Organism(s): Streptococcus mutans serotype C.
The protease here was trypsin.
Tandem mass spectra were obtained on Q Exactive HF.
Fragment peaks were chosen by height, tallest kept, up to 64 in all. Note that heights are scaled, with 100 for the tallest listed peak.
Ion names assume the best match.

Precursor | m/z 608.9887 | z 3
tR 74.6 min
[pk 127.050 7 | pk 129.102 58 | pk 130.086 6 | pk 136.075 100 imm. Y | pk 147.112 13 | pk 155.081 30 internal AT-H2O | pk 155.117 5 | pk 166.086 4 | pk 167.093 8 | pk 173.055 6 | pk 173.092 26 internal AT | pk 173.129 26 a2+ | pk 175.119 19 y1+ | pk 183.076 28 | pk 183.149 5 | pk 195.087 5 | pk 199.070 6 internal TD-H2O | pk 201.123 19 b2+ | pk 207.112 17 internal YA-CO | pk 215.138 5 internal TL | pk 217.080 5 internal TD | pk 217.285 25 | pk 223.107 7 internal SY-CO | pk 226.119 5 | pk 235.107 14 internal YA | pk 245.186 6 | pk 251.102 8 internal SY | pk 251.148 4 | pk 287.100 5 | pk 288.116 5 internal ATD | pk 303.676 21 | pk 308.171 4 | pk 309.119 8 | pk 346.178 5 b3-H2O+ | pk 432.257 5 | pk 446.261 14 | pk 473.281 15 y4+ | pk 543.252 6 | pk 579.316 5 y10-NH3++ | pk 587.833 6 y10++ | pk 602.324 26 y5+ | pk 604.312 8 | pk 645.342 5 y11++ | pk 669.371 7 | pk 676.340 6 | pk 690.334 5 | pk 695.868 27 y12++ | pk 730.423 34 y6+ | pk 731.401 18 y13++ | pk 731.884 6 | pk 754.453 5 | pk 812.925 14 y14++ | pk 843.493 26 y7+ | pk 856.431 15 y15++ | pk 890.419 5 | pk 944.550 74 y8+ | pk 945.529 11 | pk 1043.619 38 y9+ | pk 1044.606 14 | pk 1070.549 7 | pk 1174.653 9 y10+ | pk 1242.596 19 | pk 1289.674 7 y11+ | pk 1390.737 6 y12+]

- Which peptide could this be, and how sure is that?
  LSYATDMVTLKEAINR - 0.99

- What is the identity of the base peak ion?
  The m/z 136.075 peak is imm. Y, meaning the immonium ion of tyrosine.

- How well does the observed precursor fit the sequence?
  The theoretical value, m/z 608.9890, yields a relative error of -0.5 ppm.

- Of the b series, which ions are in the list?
  b2.

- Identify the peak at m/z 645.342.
  The ion at m/z 645.342 is y11++, corresponding to the last 11 residues (DMVTLKEAINR), charge 2+.